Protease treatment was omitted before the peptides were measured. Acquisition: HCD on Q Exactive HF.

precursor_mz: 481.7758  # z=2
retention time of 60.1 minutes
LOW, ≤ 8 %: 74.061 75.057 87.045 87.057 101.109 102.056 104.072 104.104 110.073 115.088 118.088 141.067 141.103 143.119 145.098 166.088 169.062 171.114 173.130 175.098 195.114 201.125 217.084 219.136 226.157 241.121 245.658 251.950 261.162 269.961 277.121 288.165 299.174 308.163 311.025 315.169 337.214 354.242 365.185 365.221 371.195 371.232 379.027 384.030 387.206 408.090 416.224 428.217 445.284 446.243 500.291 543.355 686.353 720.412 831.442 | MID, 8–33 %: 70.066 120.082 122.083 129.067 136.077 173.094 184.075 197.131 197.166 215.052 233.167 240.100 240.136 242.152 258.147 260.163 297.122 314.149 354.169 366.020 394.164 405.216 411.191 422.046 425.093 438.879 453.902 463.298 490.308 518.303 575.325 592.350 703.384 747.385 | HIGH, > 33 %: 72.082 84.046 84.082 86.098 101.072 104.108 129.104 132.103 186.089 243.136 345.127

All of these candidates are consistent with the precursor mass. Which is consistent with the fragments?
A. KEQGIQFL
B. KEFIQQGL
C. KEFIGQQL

It is C, KEFIGQQL.

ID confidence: very strong
Interpreted peaks:
84.046: imm E-H2O
84.082: imm K-NH3
86.098: imm L/I
101.072: imm Q
101.109: a_1
102.056: imm E
120.082: imm F
132.103: y_1
240.136: b_2-H2O
241.121: b_2-NH3
242.152: y_2-H2O
243.136: y_2-NH3
258.147: b_2
260.163: y_2
261.162: y_2 isotope
288.165: b_5^2
299.174: int(IGQ)
314.149: int(GQQ)
371.195: y_3-NH3
387.206: b_3-H2O
405.216: b_3
416.224: b_7^2
428.217: y_4-NH3
446.243: int(FIGQ)
490.308: a_4
500.291: b_4-H2O
518.303: b_4
575.325: b_5
686.353: b_6-NH3
703.384: b_6
831.442: b_7